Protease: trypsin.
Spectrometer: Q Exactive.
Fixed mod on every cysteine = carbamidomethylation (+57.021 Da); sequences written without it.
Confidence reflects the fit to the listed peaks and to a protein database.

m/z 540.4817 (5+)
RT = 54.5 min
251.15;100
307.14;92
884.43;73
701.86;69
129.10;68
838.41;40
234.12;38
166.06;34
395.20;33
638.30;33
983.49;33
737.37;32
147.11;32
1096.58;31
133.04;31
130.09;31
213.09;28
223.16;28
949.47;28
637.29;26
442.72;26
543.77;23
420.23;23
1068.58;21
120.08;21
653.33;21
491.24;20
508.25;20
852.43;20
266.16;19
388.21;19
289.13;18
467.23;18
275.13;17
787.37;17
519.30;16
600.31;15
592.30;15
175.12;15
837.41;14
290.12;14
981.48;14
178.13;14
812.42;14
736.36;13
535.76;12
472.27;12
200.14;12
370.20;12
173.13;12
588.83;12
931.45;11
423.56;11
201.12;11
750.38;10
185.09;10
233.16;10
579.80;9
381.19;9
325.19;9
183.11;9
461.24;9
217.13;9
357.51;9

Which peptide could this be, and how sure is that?
LHHKDDKPDLPPFARPEADVLCK (0.99)

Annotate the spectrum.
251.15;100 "b2"
307.14;92 "y2"
884.43;73 "unassigned"
701.86;69 "y12 2+"
129.10;68 "y1-H2O"
838.41;40 "unassigned"
234.12;38 "unassigned"
166.06;34 "unassigned"
395.20;33 "unassigned"
638.30;33 "unassigned"
983.49;33 "unassigned"
737.37;32 "unassigned"
147.11;32 "y1"
1096.58;31 "unassigned"
133.04;31 "C(cam) immonium"
130.09;31 "y1-NH3"
213.09;28 "unassigned"
223.16;28 "a2"
949.47;28 "unassigned"
637.29;26 "unassigned"
442.72;26 "unassigned"
543.77;23 "b9 2+"
420.23;23 "y3"
1068.58;21 "unassigned"
120.08;21 "F immonium"
653.33;21 "y11 2+"
491.24;20 "unassigned"
508.25;20 "unassigned"
852.43;20 "unassigned"
266.16;19 "unassigned"
388.21;19 "b3"
289.13;18 "y2-H2O"
467.23;18 "unassigned"
275.13;17 "unassigned"
787.37;17 "unassigned"
519.30;16 "y4"
600.31;15 "b10 2+"
592.30;15 "unassigned"
175.12;15 "unassigned"
837.41;14 "unassigned"
290.12;14 "y2-NH3"
981.48;14 "unassigned"
178.13;14 "unassigned"
812.42;14 "unassigned"
736.36;13 "unassigned"
535.76;12 "unassigned"
472.27;12 "int. PFAR"
200.14;12 "unassigned"
370.20;12 "b3-H2O"
173.13;12 "unassigned"
588.83;12 "unassigned"
931.45;11 "y8"
423.56;11 "unassigned"
201.12;11 "unassigned"
750.38;10 "y13 2+"
185.09;10 "unassigned"
233.16;10 "unassigned"
579.80;9 "y10 2+"
381.19;9 "int. HKD"
325.19;9 "unassigned"
183.11;9 "unassigned"
461.24;9 "unassigned"
217.13;9 "unassigned"
357.51;9 "unassigned"